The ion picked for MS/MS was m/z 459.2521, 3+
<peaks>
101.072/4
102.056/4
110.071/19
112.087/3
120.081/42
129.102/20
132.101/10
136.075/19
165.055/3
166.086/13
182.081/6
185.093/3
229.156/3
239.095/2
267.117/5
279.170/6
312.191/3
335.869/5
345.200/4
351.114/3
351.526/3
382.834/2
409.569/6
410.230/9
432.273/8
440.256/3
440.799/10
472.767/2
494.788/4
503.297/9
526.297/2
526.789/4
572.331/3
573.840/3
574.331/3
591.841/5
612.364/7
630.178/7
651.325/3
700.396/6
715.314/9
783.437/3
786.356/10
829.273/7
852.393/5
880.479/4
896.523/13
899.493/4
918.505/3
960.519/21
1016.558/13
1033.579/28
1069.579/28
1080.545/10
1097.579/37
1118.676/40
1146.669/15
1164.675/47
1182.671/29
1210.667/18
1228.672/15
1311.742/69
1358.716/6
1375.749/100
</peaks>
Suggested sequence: RFKPM(ox)QRHLF (prob. 99%)
PTMs: oxidation on M5
Chemical formula: C63H98N20O13S
Calculated monoisotopic mass: 1374.7343 Da
Precursor mass error: +0.1 ppm
Share of listed intensity explained: 51%
Observed mass: 1374.734 Da
Residues whose order the peaks leave open: R1-K3, P4-M5
Peak annotations:
<peaks>
101.072/4 <Imm-Q>
102.056/4 <none>
110.071/19 <Imm-H>
112.087/3 <Imm-R-17>
120.081/42 <Imm-F>
129.102/20 <none>
132.101/10 <none>
136.075/19 <none>
165.055/3 <none>
166.086/13 <y1>
182.081/6 <none>
185.093/3 <none>
229.156/3 <none>
239.095/2 <none>
267.117/5 <none>
279.170/6 <y2>
312.191/3 <none>
335.869/5 <none>
345.200/4 <none>
351.114/3 <none>
351.526/3 <none>
382.834/2 <none>
409.569/6 <none>
410.230/9 <none>
432.273/8 <b3>
440.256/3 <none>
440.799/10 <none>
472.767/2 <none>
494.788/4 <none>
503.297/9 <none>
526.297/2 <none>
526.789/4 <none>
572.331/3 <y4>
573.840/3 <none>
574.331/3 <none>
591.841/5 <none>
612.364/7 <b5-64>
630.178/7 <none>
651.325/3 <none>
700.396/6 <y5>
715.314/9 <none>
783.437/3 <none>
786.356/10 <none>
829.273/7 <none>
852.393/5 <none>
880.479/4 <y7-64>
896.523/13 <b7-64>
899.493/4 <none>
918.505/3 <none>
960.519/21 <b7>
1016.558/13 <none>
1033.579/28 <b8-64>
1069.579/28 <a8>
1080.545/10 <b8-17>
1097.579/37 <b8>
1118.676/40 <none>
1146.669/15 <b9-64>
1164.675/47 <none>
1182.671/29 <a9>
1210.667/18 <b9>
1228.672/15 <none>
1311.742/69 <none>
1358.716/6 <none>
1375.749/100 <p>
</peaks>

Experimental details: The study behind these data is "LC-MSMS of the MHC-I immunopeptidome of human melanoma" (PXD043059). Source species: Homo sapiens. Experimental condition: extract: MHC class I immunoprecipitated peptides. Enzyme: none (no digestion step). Tandem mass spectra were obtained on orbitrap.